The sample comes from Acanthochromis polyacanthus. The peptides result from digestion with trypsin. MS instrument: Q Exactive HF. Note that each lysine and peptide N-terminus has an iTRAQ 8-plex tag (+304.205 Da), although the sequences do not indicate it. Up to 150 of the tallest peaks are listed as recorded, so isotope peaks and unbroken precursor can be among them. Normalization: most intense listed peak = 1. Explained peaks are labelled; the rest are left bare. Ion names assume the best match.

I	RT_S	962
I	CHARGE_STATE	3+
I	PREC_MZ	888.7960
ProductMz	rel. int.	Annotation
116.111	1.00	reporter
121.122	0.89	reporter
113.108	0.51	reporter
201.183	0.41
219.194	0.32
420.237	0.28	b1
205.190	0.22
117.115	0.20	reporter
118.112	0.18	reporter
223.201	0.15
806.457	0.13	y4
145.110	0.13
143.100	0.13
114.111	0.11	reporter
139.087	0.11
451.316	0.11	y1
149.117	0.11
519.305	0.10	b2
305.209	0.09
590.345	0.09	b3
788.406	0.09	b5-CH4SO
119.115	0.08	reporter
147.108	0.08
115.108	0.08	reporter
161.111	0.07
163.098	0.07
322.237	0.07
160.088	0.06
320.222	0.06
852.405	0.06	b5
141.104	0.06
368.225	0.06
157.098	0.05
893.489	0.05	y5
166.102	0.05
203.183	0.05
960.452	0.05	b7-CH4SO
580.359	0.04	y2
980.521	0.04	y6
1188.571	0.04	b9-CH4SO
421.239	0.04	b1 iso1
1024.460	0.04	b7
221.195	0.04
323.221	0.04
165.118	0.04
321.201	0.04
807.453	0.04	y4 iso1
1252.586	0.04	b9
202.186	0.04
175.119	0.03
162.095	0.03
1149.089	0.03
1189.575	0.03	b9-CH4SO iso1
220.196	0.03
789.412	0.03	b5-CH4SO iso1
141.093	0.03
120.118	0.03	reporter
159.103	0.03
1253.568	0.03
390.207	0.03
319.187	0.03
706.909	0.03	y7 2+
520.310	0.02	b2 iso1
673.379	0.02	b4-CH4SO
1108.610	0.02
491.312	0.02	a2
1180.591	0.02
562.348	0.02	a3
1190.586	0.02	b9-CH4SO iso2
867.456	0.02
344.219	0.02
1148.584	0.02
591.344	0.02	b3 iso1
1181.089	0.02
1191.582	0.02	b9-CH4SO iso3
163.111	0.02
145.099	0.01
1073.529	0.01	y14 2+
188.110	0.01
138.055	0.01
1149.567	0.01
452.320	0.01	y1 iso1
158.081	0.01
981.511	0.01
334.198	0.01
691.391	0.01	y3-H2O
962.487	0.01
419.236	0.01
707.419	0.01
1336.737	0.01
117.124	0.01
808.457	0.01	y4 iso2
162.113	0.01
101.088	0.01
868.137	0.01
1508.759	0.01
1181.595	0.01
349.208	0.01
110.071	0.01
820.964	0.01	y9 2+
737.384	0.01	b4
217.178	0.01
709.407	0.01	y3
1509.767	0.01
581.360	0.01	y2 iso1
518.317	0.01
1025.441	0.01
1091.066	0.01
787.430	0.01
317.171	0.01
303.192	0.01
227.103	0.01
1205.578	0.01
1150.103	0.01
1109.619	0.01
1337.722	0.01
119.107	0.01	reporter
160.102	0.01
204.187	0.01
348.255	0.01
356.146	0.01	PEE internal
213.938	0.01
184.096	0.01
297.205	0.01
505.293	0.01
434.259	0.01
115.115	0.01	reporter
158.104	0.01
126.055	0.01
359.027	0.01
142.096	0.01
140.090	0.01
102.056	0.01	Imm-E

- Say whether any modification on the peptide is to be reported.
  Yep: oxidation on M4 and deamidation on N5.

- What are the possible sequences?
  DVAM[Oxidation]N[Deamidated]GDIDKSSPEEK (99%)

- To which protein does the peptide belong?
  Neurofilament medium chain a (A0A3Q1HS12), residues 803 to 818.

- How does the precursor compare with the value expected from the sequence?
  The calculated value is m/z 888.7982, and the resulting error is -2.5 ppm.

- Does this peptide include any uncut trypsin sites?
  1 in total, after K10.